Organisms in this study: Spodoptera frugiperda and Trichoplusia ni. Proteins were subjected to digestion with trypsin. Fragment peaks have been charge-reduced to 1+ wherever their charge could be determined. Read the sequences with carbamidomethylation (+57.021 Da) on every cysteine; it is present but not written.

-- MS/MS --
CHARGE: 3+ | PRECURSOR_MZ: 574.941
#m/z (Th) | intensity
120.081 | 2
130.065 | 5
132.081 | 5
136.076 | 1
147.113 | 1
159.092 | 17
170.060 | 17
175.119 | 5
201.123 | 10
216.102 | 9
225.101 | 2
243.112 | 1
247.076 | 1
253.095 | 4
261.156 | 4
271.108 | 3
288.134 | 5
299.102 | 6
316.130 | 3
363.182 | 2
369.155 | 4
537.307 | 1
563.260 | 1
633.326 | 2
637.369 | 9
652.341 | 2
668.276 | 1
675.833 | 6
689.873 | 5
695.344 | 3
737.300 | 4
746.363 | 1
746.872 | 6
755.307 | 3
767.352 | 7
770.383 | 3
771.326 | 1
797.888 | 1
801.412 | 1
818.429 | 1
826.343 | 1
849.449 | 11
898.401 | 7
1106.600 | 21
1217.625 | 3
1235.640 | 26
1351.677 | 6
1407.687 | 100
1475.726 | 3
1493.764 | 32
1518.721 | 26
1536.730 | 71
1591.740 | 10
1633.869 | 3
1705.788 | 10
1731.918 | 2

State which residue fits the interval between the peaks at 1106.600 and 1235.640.
The interval measures 129.040 and matches glutamate (E), residue mass 129.043.

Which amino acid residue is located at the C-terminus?
The residue is arginine (R).

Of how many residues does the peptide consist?
It contains 14 residues.

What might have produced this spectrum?
1) WEGDETRPDTFLTR - 99%

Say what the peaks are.
m/z 1407.687: y12
m/z 1536.730: y13
m/z 1518.721: y13-H2O
m/z 1235.640: y10
m/z 1106.600: y9
m/z 159.092: Imm-W
m/z 849.449: y7
m/z 637.369: y5
m/z 675.833: y11^2+
m/z 288.134: a2
m/z 175.119: y1
m/z 695.344: y12-H2O^2+
m/z 316.130: b2
m/z 1217.625: y10-H2O
m/z 120.081: Imm-F

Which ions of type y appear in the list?
y1, y5, y7, y9, y10, y11, y12 and y13.